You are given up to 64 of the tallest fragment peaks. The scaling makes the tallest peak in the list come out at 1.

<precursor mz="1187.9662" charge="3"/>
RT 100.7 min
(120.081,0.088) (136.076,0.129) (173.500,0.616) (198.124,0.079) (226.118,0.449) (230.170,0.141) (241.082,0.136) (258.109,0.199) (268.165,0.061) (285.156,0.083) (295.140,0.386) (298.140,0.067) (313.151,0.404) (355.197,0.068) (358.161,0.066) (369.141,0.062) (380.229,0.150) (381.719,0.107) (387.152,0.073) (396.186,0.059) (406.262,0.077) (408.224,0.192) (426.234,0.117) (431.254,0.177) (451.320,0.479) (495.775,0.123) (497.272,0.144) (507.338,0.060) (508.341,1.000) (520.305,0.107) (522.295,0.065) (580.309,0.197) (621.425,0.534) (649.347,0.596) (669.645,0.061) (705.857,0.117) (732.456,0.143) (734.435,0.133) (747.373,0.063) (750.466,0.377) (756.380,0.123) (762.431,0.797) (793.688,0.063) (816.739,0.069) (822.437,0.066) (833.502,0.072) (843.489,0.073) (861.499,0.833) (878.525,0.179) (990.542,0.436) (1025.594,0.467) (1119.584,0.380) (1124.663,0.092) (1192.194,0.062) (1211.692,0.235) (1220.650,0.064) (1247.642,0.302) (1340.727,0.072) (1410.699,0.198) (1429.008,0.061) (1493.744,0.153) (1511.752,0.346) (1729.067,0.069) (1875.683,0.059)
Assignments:
m/z 451.320: y1
m/z 508.341: y2
m/z 621.425: y3
m/z 750.466: y4
m/z 878.525: y5
m/z 1025.594: y6
m/z 1124.663: y7
m/z 1211.692: y8
m/z 1340.727: y9
m/z 406.262: b1
m/z 520.305: b2
m/z 649.347: b3
m/z 762.431: b4
m/z 861.499: b5
m/z 990.542: b6
m/z 1119.584: b7
m/z 1247.642: b8
m/z 1410.699: b9
m/z 1511.752: b10
m/z 732.456: y4-H2O
m/z 431.254: y5-NH3^2+
m/z 843.489: b5-H2O
m/z 1493.744: b10-H2O
m/z 734.435: a4
m/z 833.502: a5
m/z 198.124: internal PQ-CO
m/z 226.118: internal PQ
m/z 258.109: internal EQ
m/z 295.140: internal PQS-H2O
m/z 313.151: internal PQS
m/z 358.161: internal VEE
m/z 369.141: internal EEQ-H2O
m/z 387.152: internal EEQ
m/z 426.234: internal PQSL
m/z 497.272: internal PQSLA
m/z 120.081: imm(F)
m/z 136.076: imm(Y)
Assignment: [+304.2071]-TNEIVEEQYTPQSLATLESVFQELGK[+304.2071]
Confidence in the match: 99%
Error: +0.6 ppm
Share of listed intensity explained: 78%
Precursor neutral mass: 3560.877 Da

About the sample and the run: Sample organism: Rattus norvegicus. Sample conditions: material: whole brain. The proteins had been digested by trypsin. Setup: Orbitrap Fusion, HCD.